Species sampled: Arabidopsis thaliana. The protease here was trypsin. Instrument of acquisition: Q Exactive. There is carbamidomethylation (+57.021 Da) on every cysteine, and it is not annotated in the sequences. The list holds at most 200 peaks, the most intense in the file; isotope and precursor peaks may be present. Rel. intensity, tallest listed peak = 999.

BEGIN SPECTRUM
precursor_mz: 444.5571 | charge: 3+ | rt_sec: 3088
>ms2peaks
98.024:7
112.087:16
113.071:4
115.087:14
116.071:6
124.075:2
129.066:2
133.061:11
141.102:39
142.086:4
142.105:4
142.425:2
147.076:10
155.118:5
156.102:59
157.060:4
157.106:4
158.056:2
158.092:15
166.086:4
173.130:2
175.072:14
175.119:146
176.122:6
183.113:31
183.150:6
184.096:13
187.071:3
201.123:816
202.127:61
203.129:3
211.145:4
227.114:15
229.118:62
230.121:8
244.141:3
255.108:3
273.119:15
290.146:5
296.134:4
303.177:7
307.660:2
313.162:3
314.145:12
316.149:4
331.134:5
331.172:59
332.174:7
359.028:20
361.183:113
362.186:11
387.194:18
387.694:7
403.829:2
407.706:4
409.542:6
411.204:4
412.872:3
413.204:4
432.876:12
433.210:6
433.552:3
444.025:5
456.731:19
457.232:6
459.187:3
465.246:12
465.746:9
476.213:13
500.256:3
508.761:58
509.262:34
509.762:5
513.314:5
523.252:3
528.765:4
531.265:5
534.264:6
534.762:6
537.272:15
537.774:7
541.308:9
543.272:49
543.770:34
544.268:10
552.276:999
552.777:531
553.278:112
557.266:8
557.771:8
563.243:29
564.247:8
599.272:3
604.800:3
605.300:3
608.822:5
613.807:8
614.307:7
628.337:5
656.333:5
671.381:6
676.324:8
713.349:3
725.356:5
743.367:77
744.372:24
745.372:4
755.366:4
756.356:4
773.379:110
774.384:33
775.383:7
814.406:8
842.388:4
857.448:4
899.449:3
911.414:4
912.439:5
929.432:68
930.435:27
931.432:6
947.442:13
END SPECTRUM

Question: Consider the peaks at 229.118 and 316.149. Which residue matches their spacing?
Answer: A difference of 87.031 is observed; it matches serine (S), residue mass 87.032.

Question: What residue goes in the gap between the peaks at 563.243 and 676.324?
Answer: A residue mass of 113.084, that of leucine or isoleucine (L/I), matches the observed gap of 113.081.

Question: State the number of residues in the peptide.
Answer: Its length is 12 residues.

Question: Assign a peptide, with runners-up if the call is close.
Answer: DISSRPLSDADR, 99%

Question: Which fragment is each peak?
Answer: 175.119 y(1), 290.146 y(2), 361.183 y(3), 476.213 y(4), 563.243 y(5), 676.324 y(6), 773.379 y(7), 387.194 y(7)++, 465.246 y(8)++, 508.761 y(9)++, 552.276 y(10)++, 608.822 y(11)++, 229.118 b(2), 316.149 b(3), 656.333 b(6), 158.092 y(1)-NH3, 273.119 y(2)-NH3, 459.187 y(4)-NH3, 755.366 y(7)-H2O, 756.356 y(7)-NH3, 456.731 y(8)-NH3++, 543.272 y(10)-H2O++, 201.123 a(2), 628.337 a(6), 147.076 int(SS-CO), 157.060 int(SS-H2O), 175.072 int(SS), 183.150 int(PL-CO), 187.071 int(DA), 211.145 int(PL), 244.141 int(SR), 313.162 int(SSR-H2O), 331.172 int(SSR), 413.204 int(PLSD), 599.272 int(PLSDAD), 112.087 immonium R-NH3, 176.122 y(1) M+1, 202.127 a(2) M+1, 203.129 a(2) M+2, 230.121 b(2) M+1, 332.174 int(SSR) M+1, 362.186 y(3) M+1, 387.694 y(7)++ M+1, 457.232 y(8)-NH3++ M+1, 465.746 y(8)++ M+1, 509.262 y(9)++ M+1, 509.762 y(9)++ M+2, 543.770 y(10)-H2O++ M+1, 544.268 y(10)-H2O++ M+2, 552.777 y(10)++ M+1, 553.278 y(10)++ M+2, 564.247 y(5) M+1, 774.384 y(7) M+1, 775.383 y(7) M+2

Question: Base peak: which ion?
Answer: The ion y(10)++ accounts for m/z 552.276: the last 10 residues (SSRPLSDADR), charge 2+.

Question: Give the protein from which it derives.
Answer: Protein argonaute 1 (AGO1, O04379), residues 400 to 411 (other genes whose proteins hold it: 2).